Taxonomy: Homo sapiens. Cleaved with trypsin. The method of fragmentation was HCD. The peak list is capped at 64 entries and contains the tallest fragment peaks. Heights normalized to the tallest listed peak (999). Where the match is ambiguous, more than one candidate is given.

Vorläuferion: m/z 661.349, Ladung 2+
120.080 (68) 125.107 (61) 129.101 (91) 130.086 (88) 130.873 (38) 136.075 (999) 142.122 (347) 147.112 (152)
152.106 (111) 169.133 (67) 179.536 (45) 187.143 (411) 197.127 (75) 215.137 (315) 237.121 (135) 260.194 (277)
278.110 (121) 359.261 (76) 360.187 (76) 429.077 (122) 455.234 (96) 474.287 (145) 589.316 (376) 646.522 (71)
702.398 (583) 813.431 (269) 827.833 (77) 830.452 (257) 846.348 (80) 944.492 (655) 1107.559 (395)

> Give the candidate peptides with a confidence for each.
LTYNQIN(+0.98)DVIK
Est. probability: 0.99
Next best: none

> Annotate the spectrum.
imm Y (136.075) | y8 (944.492) | y6 (702.398) | a2 (187.143) | y9 (1107.559) | y5 (589.316) | b2 (215.137) | y2 (260.194) | y7-NH3 (813.431) | y7 (830.452) | y1 (147.112) | y4 (474.287) | YN internal (278.110) | y1-H2O (129.101) | y1-NH3 (130.086) | b3-H2O (360.187) | y3 (359.261) | b2-H2O (197.127)